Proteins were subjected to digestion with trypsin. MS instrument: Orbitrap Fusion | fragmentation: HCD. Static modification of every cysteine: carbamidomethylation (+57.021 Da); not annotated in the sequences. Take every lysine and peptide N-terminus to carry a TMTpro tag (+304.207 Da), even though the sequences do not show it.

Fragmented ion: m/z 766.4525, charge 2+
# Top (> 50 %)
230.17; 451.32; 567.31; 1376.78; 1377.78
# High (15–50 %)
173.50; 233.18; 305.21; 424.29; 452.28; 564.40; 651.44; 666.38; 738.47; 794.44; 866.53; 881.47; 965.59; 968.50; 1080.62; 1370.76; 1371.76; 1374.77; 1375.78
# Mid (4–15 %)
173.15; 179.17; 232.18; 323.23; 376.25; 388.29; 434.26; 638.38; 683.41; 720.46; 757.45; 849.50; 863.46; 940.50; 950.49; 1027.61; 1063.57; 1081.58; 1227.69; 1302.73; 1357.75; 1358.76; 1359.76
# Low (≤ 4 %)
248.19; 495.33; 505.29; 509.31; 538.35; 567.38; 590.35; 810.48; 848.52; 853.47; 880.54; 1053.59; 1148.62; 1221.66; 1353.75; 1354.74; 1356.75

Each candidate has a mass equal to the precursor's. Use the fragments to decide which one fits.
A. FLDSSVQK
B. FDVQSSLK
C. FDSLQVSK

FDVQSSLK, labeled B. b and y ion matches: 4 for A, 14 for B and 7 for C.

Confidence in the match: 99%
Labelled peaks: 451.32 y1, 564.40 y2, 651.44 y3, 738.47 y4, 866.53 y5, 965.59 y6, 1080.62 y7, 452.28 b1, 567.31 b2, 666.38 b3, 794.44 b4, 881.47 b5, 968.50 b6, 1081.58 b7, 720.46 y4-H2O, 848.52 y5-H2O, 849.50 y5-NH3, 863.46 b5-H2O, 950.49 b6-H2O, 1063.57 b7-H2O, 424.29 a1, 638.38 a3, 853.47 a5, 940.50 a6, 1053.59 a7, 757.45 p-H2O++, 305.21 whole tag